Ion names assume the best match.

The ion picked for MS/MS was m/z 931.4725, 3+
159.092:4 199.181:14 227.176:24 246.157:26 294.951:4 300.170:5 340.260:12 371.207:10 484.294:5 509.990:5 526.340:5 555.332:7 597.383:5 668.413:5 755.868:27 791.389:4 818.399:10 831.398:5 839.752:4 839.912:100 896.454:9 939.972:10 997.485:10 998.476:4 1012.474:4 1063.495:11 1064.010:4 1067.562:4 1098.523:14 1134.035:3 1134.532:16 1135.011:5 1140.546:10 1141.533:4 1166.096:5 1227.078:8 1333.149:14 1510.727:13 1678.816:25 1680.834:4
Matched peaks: y2 +AR = 246.16, y7 = 818.40, y9 +GH = 1012.47, y10 +Q = 1140.55, y14 = 1510.73, y14^2 = 755.87, y15^2 +A = 791.39, y16 +P = 1678.82, y16^2 = 839.91, y17^2 +I = 896.45, y18^2 +S = 939.97, y19^2 +D = 997.49, y21^2 +AM = 1098.52, y22^2 +A = 1134.04, y23^2 +W = 1227.08, b2 +LI = 227.18, b3 +I = 340.26, b4 +W = 526.34, b5 +A = 597.38, b6 +A = 668.41, y16-17^2 = 831.40, a2 = 199.18, IW internal = 300.17, IWA internal = 371.21, IIWA internal = 484.29, imm W = 159.09
Likeliest peptide: LIIWAAMDSIPAPSSVQGHNLTEDAR
Confidence: 99%
Modified residues: none
Molecular formula: C122H194N34O39S
Cleavages seen: 15 of 25
From protein: RNA polymerase II elongation factor ELL3 (ELL3, Q9HB65)
Position in protein: 110-135
Observed mass: 2791.396 Da
Residues the ladder does not order: P13-V16, G18-H19, N20-D24, A25-R26

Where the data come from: Organism(s): Homo sapiens. Digestion enzyme: trypsin. Fragmentation technique: HCD.